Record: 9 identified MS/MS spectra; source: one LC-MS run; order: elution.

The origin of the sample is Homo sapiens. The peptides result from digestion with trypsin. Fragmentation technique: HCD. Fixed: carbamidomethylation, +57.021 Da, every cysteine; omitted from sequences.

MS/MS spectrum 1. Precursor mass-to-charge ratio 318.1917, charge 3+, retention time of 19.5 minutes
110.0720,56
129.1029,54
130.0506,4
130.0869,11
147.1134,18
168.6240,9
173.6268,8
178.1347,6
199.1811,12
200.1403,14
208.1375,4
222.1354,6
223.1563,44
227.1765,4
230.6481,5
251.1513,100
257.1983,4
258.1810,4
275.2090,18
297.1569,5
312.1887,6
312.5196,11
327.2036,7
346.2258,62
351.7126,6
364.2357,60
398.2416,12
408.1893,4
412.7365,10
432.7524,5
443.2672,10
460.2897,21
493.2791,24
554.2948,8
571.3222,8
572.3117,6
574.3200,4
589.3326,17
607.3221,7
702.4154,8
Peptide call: HLLENAKK, 99%
Assignments: 110.0720 (Imm-H); 129.1029 (y1-H2O); 130.0869 (y1-NH3); 147.1134 (y1); 173.6268 (y3++); 199.1811 (LL-CO internal); 200.1403 (AK internal); 222.1354 (y4-NH3++); 223.1563 (a2); 227.1765 (LL internal); 230.6481 (y4++); 251.1513 (b2); 257.1983 (y2-H2O); 258.1810 (y2-NH3); 275.2090 (y2); 312.1887 (precursor-H2O+++); 312.5196 (precursor-NH3+++); 346.2258 (b3-H2O); 351.7126 (y6++); 364.2357 (b3); 443.2672 (y4-NH3); 460.2897 (y4); 493.2791 (b4); 571.3222 (y5-H2O); 572.3117 (y5-NH3); 589.3326 (y5); 607.3221 (b5); 702.4154 (y6)

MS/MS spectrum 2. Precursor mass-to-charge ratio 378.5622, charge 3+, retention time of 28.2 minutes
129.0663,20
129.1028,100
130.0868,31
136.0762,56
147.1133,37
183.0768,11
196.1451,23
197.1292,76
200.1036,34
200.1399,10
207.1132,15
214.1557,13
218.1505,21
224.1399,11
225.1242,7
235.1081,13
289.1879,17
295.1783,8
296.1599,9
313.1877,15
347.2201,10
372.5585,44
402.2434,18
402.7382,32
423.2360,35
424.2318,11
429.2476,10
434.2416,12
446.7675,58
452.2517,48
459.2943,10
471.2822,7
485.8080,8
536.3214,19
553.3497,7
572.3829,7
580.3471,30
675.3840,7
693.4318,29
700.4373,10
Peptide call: QIAQIKYAAK, 99%
Assignments: 129.1028 (y1-H2O); 130.0868 (y1-NH3); 136.0762 (Imm-Y); 147.1133 (y1); 200.1036 (AQ internal); 200.1399 (y2-H2O); 207.1132 (YA-CO internal); 214.1557 (a2); 218.1505 (y2); 224.1399 (b2-H2O); 225.1242 (b2-NH3); 235.1081 (YA internal); 289.1879 (y3); 295.1783 (b3-H2O); 296.1599 (b3-NH3); 313.1877 (b3); 347.2201 (y6++); 372.5585 (precursor-H2O+++); 402.7382 (y7-NH3++); 423.2360 (b4-H2O); 434.2416 (y4-H2O); 446.7675 (y8++); 452.2517 (y4); 536.3214 (b5-H2O); 580.3471 (y5); 693.4318 (y6)

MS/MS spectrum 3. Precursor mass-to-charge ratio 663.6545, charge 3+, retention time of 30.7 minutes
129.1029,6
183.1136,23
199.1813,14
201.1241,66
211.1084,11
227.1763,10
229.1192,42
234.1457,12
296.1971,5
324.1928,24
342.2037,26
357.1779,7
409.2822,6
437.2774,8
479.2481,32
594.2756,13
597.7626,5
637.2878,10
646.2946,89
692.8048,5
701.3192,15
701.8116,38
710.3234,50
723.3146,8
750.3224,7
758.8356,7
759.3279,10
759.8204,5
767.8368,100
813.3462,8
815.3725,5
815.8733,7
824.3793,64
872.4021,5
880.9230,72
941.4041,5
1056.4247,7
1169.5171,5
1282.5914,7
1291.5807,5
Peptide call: EVLLDQPGREEEN(+0.98)GSTSK, 99%
Assignments: 129.1029 (y1-H2O); 199.1813 (LL-CO internal); 201.1241 (a2); 211.1084 (b2-H2O); 227.1763 (LL internal); 229.1192 (b2); 234.1457 (y2); 324.1928 (b3-H2O); 342.2037 (b3); 357.1779 (LDQ internal); 437.2774 (b4-H2O); 479.2481 (y5); 594.2756 (y6); 597.7626 (y11++); 637.2878 (y12-H2O++); 646.2946 (y12++); 701.3192 (y13-H2O++); 701.8116 (y13-NH3++); 710.3234 (y13++); 723.3146 (y7); 758.8356 (y14-H2O++); 759.3279 (y14-NH3++); 767.8368 (y14++); 815.3725 (y15-H2O++); 815.8733 (y15-NH3++); 824.3793 (y15++); 872.4021 (y16-NH3++); 880.9230 (y16++); 1291.5807 (y12)

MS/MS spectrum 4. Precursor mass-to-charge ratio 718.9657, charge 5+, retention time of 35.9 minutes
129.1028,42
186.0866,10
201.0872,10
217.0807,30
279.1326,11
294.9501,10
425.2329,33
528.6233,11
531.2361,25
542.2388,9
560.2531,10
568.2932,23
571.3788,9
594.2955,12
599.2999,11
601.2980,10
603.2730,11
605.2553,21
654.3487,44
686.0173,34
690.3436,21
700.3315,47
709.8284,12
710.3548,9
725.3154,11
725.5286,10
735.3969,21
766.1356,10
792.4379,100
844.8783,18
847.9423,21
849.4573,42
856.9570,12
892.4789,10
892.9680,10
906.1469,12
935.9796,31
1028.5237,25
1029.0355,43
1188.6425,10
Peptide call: TDTNVSKPSFAAESVGQSAEPPKPSVEPALQQHR as its M+1 isotope, 90%
Assignments: 186.0866 (GQ internal); 201.0872 (AE internal); 217.0807 (b2); 425.2329 (y7++); 528.6233 (y14+++); 531.2361 (b5); 568.2932 (y4); 601.2980 (b12-H2O++); 603.2730 (PSFAAE internal); 686.0173 (y19+++); 709.8284 (b14-NH3++); 735.3969 (y6-NH3); 792.4379 (y14++); 847.9423 (y15-H2O++); 849.4573 (y7); 856.9570 (y15++); 892.4789 (y16++); 935.9796 (y17++); 1028.5237 (y19++)

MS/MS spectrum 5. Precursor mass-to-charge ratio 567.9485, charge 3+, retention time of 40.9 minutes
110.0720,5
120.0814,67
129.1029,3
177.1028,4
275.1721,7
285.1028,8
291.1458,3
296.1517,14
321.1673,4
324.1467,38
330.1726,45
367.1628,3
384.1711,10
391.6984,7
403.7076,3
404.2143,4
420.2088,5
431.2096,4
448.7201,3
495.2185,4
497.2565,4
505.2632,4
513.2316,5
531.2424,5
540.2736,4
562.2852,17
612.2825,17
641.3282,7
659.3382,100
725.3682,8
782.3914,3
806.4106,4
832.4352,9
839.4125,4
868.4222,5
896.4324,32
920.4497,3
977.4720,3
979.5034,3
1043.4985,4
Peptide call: M(+15.99)HVLDLGGGFPGTEGAK, 99%
Assignments: 110.0720 (Imm-H); 120.0814 (Imm-F); 129.1029 (y1-H2O); 275.1721 (y3); 285.1028 (b2); 321.1673 (y7-H2O++); 330.1726 (y7++); 384.1711 (b3); 391.6984 (b7++); 403.7076 (y8++); 404.2143 (y4); 420.2088 (b8++); 448.7201 (b9++); 497.2565 (b4); 505.2632 (y5); 513.2316 (PGTEGA internal); 562.2852 (y6); 612.2825 (b5); 641.3282 (y7-H2O); 659.3382 (y7); 725.3682 (b6); 782.3914 (b7); 806.4106 (y8); 832.4352 (b9-CH4SO); 839.4125 (b8); 896.4324 (b9); 920.4497 (y10); 977.4720 (y11); 979.5034 (b10-CH4SO); 1043.4985 (b10)

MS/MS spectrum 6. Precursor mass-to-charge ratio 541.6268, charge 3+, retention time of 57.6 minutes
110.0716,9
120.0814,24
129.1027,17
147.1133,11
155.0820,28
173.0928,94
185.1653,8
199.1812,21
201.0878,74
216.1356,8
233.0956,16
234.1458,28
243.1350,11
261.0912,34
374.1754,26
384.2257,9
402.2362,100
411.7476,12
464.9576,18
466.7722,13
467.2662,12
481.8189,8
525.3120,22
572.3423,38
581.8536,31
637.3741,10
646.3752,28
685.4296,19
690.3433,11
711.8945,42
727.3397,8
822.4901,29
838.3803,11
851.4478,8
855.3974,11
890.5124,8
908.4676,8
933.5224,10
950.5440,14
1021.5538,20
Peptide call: AEMELVQHIGIPASK, 99%
Assignments: 110.0716 (Imm-H); 129.1027 (y1-H2O); 147.1133 (y1); 173.0928 (a2); 201.0878 (b2); 216.1356 (y2-H2O); 233.0956 (EM-CO internal); 234.1458 (y2); 243.1350 (EL internal); 261.0912 (EM internal); 374.1754 (MEL internal); 384.2257 (y4-H2O); 402.2362 (y4); 411.7476 (y8++); 466.7722 (y9-H2O++); 467.2662 (y9-NH3++); 525.3120 (y10++); 572.3423 (y6); 581.8536 (y11++); 637.3741 (y12-H2O++); 646.3752 (y12++); 685.4296 (y7); 711.8945 (y13++); 822.4901 (y8); 933.5224 (y9-NH3); 950.5440 (y9)

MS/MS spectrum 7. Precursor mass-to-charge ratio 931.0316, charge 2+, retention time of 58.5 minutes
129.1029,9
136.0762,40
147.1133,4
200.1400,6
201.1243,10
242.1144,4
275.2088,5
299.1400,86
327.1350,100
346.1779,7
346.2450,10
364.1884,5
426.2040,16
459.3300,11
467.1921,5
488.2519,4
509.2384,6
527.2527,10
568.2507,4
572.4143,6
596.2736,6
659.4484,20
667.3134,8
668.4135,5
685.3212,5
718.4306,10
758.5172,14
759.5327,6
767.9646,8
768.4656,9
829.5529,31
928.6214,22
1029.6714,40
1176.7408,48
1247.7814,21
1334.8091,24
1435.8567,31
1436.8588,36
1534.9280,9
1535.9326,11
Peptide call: YYVTSAFTVAVSIIAKK, 99%
Assignments: 129.1029 (y1-H2O); 136.0762 (Imm-Y); 147.1133 (y1); 200.1400 (AK internal); 201.1243 (VT internal); 275.2088 (y2); 299.1400 (a2); 327.1350 (b2); 346.1779 (YVT-H2O internal); 346.2450 (y3); 364.1884 (YVT internal); 426.2040 (b3); 459.3300 (y4); 509.2384 (b4-H2O); 527.2527 (b4); 572.4143 (y5); 596.2736 (b5-H2O); 659.4484 (y6); 667.3134 (b6-H2O); 685.3212 (b6); 718.4306 (y14++); 758.5172 (y7); 767.9646 (y15++); 768.4656 (y15++ isotope); 829.5529 (y8); 928.6214 (y9); 1029.6714 (y10); 1176.7408 (y11); 1247.7814 (y12); 1334.8091 (y13); 1435.8567 (y14); 1436.8588 (y14 isotope); 1534.9280 (y15); 1535.9326 (y15 isotope)

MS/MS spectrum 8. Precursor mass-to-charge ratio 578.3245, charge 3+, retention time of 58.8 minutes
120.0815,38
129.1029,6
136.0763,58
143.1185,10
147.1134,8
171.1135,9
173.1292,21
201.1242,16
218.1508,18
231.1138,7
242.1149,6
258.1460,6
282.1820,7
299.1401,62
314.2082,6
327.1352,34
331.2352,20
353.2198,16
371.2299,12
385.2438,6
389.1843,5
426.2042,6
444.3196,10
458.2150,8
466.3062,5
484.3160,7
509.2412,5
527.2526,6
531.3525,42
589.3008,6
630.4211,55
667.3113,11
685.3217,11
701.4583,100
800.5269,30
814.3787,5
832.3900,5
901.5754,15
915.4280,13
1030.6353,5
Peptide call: YYVTSAFTVAVSIIAK, 99%
Assignments: 120.0815 (Imm-F); 129.1029 (y1-H2O); 136.0763 (Imm-Y); 143.1185 (VA-CO internal); 147.1134 (y1); 171.1135 (VA internal); 201.1242 (y2-NH3); 218.1508 (y2); 258.1460 (AVS internal); 299.1401 (a2); 314.2082 (y3-NH3); 327.1352 (b2); 331.2352 (y3); 371.2299 (TVAV internal); 385.2438 (SIIA internal); 426.2042 (b3); 444.3196 (y4); 509.2412 (b4-H2O); 527.2526 (b4); 531.3525 (y5); 630.4211 (y6); 667.3113 (b6-H2O); 685.3217 (b6); 701.4583 (y7); 800.5269 (y8); 814.3787 (b7-H2O); 832.3900 (b7); 901.5754 (y9); 915.4280 (b8-H2O); 1030.6353 (y10-H2O)

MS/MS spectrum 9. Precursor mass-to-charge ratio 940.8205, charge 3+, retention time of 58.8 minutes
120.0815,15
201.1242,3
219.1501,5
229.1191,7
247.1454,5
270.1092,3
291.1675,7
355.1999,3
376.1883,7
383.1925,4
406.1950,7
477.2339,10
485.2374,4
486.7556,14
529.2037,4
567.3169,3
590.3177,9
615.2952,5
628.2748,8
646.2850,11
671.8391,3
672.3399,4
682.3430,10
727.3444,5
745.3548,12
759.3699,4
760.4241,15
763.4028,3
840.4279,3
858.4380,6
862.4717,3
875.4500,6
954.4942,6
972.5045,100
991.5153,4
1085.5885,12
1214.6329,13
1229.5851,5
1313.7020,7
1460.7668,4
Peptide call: VSSWDAVLSSQSLFVEIPDGLLADGSK, 99%
Assignments: 120.0815 (Imm-F); 201.1242 (LS internal); 219.1501 (FV-CO internal); 229.1191 (VE internal); 247.1454 (FV internal); 270.1092 (PDG internal); 291.1675 (y3); 376.1883 (FVE internal); 383.1925 (IPDG internal); 406.1950 (y4); 477.2339 (y5); 486.7556 (y10++); 567.3169 (PDGLLA internal); 590.3177 (y6); 628.2748 (b6-H2O); 646.2850 (b6); 727.3444 (b7-H2O); 745.3548 (b7); 760.4241 (y8); 840.4279 (b8-H2O); 858.4380 (b8); 875.4500 (y9); 954.4942 (y10-H2O); 972.5045 (y10); 1085.5885 (y11); 1214.6329 (y12); 1229.5851 (b12-H2O); 1313.7020 (y13); 1460.7668 (y14)